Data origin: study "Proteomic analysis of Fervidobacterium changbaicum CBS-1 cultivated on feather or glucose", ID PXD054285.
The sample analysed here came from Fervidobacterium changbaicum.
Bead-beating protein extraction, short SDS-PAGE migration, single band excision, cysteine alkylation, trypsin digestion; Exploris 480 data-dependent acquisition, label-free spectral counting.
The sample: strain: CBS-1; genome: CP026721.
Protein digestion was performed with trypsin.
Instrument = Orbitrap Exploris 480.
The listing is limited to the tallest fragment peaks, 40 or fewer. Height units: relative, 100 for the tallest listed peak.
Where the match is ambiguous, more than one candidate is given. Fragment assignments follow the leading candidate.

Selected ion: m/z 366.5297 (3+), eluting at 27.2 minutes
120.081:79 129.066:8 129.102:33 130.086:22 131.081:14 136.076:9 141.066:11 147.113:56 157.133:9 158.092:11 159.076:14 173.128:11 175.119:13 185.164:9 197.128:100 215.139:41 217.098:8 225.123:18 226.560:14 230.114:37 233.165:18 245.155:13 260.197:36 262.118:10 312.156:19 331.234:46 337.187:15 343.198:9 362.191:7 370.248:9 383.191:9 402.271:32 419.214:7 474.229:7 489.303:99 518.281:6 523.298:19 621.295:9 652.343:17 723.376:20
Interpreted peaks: immonium F = 120.08, y6 = 723.38, y4 = 523.30, a2 = 233.17, y5 = 652.34, y1 = 175.12, y1-NH3 = 158.09, immonium Y = 136.08, y6(2+) = 362.19, y7(2+) = 419.21
Rank 1: LFNAEGYKR (0.99)
PTMs: none; Chemical formula: C50H76N14O14; Share of listed intensity explained: 22%; Measured neutral mass: 1096.567 Da